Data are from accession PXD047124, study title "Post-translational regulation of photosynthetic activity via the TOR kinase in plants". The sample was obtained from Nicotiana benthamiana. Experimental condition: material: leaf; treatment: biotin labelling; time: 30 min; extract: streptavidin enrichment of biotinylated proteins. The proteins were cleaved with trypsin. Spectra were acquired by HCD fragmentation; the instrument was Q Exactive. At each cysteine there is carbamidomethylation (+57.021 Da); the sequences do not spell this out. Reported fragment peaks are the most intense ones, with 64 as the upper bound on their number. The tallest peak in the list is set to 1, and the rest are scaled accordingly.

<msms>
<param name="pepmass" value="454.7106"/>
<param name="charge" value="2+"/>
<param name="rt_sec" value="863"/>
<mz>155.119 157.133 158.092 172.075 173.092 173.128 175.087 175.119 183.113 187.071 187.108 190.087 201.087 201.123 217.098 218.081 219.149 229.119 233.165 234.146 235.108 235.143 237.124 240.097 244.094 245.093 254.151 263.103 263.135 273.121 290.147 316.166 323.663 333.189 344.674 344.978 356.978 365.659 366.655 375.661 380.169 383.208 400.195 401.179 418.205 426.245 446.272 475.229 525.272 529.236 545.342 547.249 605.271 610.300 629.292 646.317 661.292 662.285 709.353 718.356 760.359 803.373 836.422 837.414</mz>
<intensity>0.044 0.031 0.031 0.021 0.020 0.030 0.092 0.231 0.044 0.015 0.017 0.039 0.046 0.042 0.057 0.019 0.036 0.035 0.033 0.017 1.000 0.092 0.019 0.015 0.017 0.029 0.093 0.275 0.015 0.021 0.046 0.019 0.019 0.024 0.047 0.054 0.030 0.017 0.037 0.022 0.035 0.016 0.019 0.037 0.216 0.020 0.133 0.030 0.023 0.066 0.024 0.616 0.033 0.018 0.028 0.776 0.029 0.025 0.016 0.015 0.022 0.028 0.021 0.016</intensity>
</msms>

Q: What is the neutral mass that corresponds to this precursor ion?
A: 907.407 Da, from (m/z − 1.00728) × 2.

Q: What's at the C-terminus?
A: R (arginine).

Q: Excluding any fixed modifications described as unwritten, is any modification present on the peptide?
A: No.

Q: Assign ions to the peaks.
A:
y1 +R	175.119
y2 +D	290.147
y3 +Q	418.205
y4 +E	547.249
y5 +V	646.317
y5^2	323.663
b2 +DF	263.103
y1-NH3	158.092
y2-NH3	273.121
y3-H2O	400.195
y3-NH3	401.179
y4-H2O	529.236
y5-NH3	629.292
b2-H2O	245.093
a2	235.108
internal-VE-CO	201.123
internal-VE	229.119
internal-QD	244.094

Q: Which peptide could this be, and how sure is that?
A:
- DFVEQDR - 0.99

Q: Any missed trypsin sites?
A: Zero missed sites.

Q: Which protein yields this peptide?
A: Ribulose bisphosphate carboxylase large chain (rbcL, Q3C1J4, Nicotiana sylvestris), residues 352 to 358 (other genes whose proteins hold it: 1).